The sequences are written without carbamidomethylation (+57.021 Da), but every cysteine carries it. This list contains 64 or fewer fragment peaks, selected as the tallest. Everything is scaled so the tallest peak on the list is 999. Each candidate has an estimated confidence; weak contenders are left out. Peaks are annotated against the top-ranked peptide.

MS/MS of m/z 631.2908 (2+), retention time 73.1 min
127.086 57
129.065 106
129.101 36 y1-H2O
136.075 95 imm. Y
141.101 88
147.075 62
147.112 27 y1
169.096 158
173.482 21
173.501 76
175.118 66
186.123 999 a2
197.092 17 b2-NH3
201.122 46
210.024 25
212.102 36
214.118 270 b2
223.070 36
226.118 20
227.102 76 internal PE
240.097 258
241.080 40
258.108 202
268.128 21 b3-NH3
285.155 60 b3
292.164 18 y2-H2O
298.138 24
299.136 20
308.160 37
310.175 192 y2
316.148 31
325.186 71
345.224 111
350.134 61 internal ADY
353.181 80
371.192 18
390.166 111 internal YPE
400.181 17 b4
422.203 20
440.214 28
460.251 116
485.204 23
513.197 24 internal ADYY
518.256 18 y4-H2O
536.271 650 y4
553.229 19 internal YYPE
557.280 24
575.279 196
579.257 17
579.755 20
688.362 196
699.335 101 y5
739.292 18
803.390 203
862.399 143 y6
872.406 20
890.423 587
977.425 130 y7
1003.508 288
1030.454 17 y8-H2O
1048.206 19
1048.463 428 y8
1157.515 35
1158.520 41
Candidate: NVADYYPEYK, 99%
PTMs: none
Protein: V-type proton ATPase subunit d 1 (Atp6v0d1, P51863)
Protein positions: 266-275
Taxon: Mus musculus
Precursor neutral mass: 1260.567 Da
Probable co-eluting peptide: EQISDIDDAVR (2+, m/z 630.81): 175.118 is y1; 258.108 is b2; 345.224 is y3; 371.192 is b3; 460.251 is y4; 575.279 is y5; 688.362 is y6; 803.390 is y7; 890.423 is y8; 1003.508 is y9

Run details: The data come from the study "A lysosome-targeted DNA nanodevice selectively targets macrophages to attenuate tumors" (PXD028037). Source species: Mus musculus. The sample was digested using trypsin. Spectra were recorded on Orbitrap Fusion Lumos using HCD fragmentation.